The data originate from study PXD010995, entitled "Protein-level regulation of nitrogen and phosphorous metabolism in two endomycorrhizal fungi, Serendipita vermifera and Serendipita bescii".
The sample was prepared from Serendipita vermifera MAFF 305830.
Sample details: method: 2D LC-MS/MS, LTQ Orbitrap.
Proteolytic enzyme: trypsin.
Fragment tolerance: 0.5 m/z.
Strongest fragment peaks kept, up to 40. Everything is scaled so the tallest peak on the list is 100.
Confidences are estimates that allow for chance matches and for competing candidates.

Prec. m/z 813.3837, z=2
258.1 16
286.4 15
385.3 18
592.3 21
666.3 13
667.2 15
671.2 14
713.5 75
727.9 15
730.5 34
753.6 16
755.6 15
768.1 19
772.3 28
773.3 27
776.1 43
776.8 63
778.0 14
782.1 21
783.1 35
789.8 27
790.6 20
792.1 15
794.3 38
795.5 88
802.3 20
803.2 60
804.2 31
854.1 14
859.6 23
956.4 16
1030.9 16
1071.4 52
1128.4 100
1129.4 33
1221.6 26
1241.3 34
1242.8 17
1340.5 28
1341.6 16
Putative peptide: WVVIGDSNYGEGSSR
Posterior probability: 99%
Modified residues: none | Chemical formula: C70H104N20O25 | Theoretical neutral mass: 1624.7481 Da | Precursor mass error: +2.9 ppm | Intensity explained: 28% | Cleavages seen: 6 of 14 | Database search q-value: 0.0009 | From protein: Aconitate hydratase, mitochondrial (M408DRAFT_68108, A0A0C3BB19) | Protein positions: 638-652 | Species: Serendipita vermifera | Measured neutral mass: 1624.753 Da
Ion assignments:
mz,ion
258.1,a2
385.3,b3
592.3,y6
956.4,y9
1071.4,y10
1128.4,y11
1129.4,y11 isotope
1241.3,y12
1340.5,y13
1341.6,y13 isotope